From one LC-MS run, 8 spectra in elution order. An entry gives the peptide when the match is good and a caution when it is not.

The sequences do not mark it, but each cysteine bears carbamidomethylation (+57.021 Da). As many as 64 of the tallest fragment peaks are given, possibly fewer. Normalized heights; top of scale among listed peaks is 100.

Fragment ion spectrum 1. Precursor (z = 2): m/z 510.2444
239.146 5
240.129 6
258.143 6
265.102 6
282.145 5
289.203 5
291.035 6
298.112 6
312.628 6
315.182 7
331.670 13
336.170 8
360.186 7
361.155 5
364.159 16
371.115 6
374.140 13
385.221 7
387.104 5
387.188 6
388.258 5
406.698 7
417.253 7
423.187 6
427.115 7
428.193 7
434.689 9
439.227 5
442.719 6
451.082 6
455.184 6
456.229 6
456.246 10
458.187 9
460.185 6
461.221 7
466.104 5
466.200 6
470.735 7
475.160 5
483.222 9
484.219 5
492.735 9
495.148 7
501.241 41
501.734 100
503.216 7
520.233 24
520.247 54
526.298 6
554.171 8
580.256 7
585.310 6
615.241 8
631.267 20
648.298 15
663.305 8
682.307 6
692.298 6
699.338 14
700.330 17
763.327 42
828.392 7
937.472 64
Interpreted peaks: y3 (423.187), y4 (520.247), y5 (648.298), y6 (763.327), y2-H2O (258.143), y4-CH4SO (456.246), y4-NH3 (503.216), y5-NH3 (631.267), b2-H2O (239.146), b4-NH3 (483.222), b6-NH3++ (364.159), b7-H2O++ (428.193), precursor-H2O++ (501.241), precursor-NH3++ (501.734), PM(ox)E internal (374.140)
Proposed sequence: QKDQPM(ox)EK (confidence 99%)
Mods: oxidation on M6
Elemental formula: C41H70N12O16S
Calculated mass: 1018.4753 Da
Backbone bonds with an ion: 4 of 7
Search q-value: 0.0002

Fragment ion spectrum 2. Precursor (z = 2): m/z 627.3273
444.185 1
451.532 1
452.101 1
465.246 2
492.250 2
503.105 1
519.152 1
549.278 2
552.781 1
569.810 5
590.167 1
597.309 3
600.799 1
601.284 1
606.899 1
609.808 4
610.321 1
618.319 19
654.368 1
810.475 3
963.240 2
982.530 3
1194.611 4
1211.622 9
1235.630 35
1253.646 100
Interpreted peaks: y5 (654.368), y6 (810.475), y8 (982.530), y9++ (569.810), b4 (444.185), precursor-H2O++ (618.319), precursor (1253.646)
Proposed sequence: DRGDRPERPR (confidence 90%)
Mods: none
Elemental formula: C49H84N22O17
Calculated mass: 1252.6385 Da
Backbone bonds with an ion: 4 of 9
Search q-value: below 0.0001

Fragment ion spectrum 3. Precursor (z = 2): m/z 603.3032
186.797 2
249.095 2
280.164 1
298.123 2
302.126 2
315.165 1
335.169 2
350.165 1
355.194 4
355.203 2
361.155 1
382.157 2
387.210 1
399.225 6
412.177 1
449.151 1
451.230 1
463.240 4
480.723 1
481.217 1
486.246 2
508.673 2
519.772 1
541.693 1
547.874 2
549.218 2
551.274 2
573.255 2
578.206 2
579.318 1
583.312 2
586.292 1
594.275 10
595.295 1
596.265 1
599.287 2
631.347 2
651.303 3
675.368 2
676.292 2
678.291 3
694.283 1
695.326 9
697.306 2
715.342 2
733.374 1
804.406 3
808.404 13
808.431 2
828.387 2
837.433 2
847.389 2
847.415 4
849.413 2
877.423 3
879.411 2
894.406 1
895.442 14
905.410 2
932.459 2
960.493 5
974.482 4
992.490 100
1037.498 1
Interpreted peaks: y3 (335.169), y4 (463.240), y5 (594.275), y6 (695.326), y7 (808.404), y8 (895.442), y9 (992.490), y6-NH3 (678.291), y8-H2O (877.423), y9-H2O (974.482), TMQ internal (361.155), PSLT internal (399.225)
Proposed sequence: NVPSLTMQGMK (confidence 99%)
Mods: none
Elemental formula: C50H88N14O16S2
Calculated mass: 1204.5944 Da
Backbone bonds with an ion: 7 of 10
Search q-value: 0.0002

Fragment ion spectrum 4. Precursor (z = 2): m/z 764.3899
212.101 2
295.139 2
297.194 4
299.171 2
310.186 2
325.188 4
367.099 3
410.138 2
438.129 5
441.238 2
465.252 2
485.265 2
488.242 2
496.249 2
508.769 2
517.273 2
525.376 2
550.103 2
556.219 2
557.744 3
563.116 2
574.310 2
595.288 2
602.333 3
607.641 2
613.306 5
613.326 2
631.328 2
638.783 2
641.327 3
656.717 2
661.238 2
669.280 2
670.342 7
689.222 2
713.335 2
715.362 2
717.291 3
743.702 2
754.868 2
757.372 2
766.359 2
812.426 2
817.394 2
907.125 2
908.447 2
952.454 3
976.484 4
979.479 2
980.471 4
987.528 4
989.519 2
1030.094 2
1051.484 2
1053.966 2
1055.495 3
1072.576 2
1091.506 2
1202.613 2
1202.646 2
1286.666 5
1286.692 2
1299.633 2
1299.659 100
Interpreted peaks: y6 (670.342), y9++ (488.242), y12 (1202.613), y13 (1299.659), y13-H2O++ (641.327), PGGL internal (325.188)
Proposed sequence: VEPGGLGTFPAEEPK (confidence 90%)
Mods: none
Elemental formula: C69H106N16O23
Calculated mass: 1526.7617 Da
Backbone bonds with an ion: 4 of 14
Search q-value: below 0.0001

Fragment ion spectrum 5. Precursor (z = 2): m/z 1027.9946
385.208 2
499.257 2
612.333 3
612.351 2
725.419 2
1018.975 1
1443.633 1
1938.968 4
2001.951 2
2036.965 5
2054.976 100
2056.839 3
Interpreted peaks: y13 (1443.633), b4 (385.208), b5 (499.257), b6 (612.333), b7 (725.419), precursor-H2O++ (1018.975), precursor (2054.976)
Proposed sequence: DGLVNILGGCCGTTPDHIR (confidence 60%)

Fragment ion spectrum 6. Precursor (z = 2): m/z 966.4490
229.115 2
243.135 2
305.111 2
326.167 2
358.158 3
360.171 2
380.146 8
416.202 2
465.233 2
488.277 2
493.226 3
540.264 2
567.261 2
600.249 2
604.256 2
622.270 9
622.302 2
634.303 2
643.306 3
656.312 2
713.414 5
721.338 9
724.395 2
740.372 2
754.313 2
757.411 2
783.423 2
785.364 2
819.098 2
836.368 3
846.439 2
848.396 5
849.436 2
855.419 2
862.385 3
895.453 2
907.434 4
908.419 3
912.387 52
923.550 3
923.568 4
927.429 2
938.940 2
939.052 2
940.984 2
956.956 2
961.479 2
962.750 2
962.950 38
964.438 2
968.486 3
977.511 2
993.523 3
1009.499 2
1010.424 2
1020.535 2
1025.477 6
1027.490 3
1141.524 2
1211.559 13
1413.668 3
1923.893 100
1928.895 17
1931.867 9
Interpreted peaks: y4 (600.249), y7 (912.387), y8 (1025.477), y9 (1211.559), b3 (380.146), b4 (493.226), b5 (622.270), b6 (721.338), b7 (907.434), y7-CH4SO (848.396), y8-CH4SO (961.479), b5-H2O (604.256), a4 (465.233), DLE internal (358.158)
Proposed sequence: TYDLEVWLPSQDM(ox)YR (confidence 99%)
Mods: oxidation on M13
Elemental formula: C87H126N20O28S
Calculated mass: 1930.8771 Da
Backbone bonds with an ion: 7 of 14
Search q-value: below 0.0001

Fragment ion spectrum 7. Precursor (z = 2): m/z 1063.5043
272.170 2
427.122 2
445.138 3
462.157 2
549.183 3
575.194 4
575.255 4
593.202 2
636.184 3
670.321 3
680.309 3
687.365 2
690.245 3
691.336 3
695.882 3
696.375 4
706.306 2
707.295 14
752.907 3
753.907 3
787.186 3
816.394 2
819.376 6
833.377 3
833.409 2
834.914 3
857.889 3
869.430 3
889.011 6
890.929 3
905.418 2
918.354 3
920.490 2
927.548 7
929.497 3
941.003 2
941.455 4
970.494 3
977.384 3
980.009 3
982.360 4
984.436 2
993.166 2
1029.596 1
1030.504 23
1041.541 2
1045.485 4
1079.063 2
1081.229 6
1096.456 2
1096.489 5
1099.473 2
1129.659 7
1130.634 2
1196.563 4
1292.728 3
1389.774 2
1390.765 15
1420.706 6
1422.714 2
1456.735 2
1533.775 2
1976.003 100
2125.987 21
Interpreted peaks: y2 (272.170), y7 (687.365), y10 (1030.504), y14 (1420.706), y15 (1533.775), b4 (462.157), b5 (593.202), b10 (1096.489), y7-NH3 (670.321), b4-NH3 (445.138), b5-H2O (575.194), precursor (2125.987)
Proposed sequence: NMTDMIGGLYPM(ox)VAMGGVPR (confidence 80%); alternatively NMTDMIGGLYPMVAM(ox)GGVPR (confidence 5%)

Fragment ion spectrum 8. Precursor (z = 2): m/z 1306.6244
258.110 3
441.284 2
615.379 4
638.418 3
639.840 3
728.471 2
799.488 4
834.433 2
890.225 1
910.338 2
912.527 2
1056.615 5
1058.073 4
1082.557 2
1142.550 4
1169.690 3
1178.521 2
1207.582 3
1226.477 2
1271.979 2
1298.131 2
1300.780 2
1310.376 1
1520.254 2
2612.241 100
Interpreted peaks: y5 (615.379), y6 (728.471), y10 (1056.615), y11 (1169.690), y21++ (1142.550), precursor-NH3++ (1298.131), precursor (2612.241)
Proposed sequence: AQEEYGDDSFTAEIGAEAIQNLLK (confidence 60%)

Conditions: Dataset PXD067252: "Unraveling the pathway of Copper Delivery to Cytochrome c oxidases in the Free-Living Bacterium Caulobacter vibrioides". Organism of origin: Caulobacter vibrioides NA1000. Sample details: strain: NA1000; material: whole cells. The protein sample was treated with trypsin for digestion. Instrument for these spectra: timsTOF Pro.